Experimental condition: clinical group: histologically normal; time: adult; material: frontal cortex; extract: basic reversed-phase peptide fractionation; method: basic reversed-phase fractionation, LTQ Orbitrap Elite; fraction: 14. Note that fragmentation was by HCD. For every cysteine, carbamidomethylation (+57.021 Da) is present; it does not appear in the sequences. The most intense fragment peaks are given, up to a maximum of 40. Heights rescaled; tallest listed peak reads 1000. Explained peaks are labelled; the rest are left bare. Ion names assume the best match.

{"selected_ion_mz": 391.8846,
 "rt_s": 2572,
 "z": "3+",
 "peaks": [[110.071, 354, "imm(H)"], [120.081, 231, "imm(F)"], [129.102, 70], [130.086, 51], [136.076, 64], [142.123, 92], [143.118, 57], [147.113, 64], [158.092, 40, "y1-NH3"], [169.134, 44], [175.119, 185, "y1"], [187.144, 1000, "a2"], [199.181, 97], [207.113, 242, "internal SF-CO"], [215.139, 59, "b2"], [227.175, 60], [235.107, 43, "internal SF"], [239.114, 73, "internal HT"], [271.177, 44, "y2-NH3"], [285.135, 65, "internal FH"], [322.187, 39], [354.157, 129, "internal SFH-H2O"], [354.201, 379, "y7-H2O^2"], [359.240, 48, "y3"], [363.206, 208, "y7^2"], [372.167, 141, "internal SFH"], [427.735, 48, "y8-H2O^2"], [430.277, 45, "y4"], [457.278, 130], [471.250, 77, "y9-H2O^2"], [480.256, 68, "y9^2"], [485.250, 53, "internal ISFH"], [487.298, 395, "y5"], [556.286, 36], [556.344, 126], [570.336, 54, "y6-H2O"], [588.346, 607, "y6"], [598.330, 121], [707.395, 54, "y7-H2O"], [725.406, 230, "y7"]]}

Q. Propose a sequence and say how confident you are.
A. TISFHTGAALR
Est. probability: 99%

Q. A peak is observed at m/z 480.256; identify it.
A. The signal at m/z 480.256 is annotated y9^2: the last 9 residues (SFHTGAALR), charge 2+.

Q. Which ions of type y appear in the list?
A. y1, y3, y4, y5, y6, y7 and y9.